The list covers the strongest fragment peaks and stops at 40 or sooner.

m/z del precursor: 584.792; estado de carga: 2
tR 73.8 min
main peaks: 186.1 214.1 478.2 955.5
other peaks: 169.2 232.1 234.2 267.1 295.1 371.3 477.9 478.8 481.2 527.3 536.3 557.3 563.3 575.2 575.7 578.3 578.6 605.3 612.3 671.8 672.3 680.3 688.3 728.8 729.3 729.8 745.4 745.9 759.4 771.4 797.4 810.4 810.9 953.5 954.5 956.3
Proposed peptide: NVPVFMGYNK
P(correct): 99%
Modifications: none | Monoisotopic mass: 1167.5747 Da | Bond coverage: 3 of 9 | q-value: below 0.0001 | Species: Prymnesium parvum | Measured neutral mass: 1167.569 Da
Marked peaks:
* 955.5 = y8
* 478.2 = y8(2+)
* 214.1 = b2
* 186.1 = a2
* 745.4 = b7
* 759.4 = y6
* 956.3 = y8+i
* 575.7 = precursor-H2O(2+)

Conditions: Sample origin: Prymnesium parvum. Experimental condition: strain: 12B1; material: lyophilized cell pellet; extract: tryptic peptides (urea/SDS lysate). The peptides come from proteins digested with trypsin. The spectra come from Orbitrap Fusion, and fragmentation was by CID. Fragment tolerance: 0.5 m/z.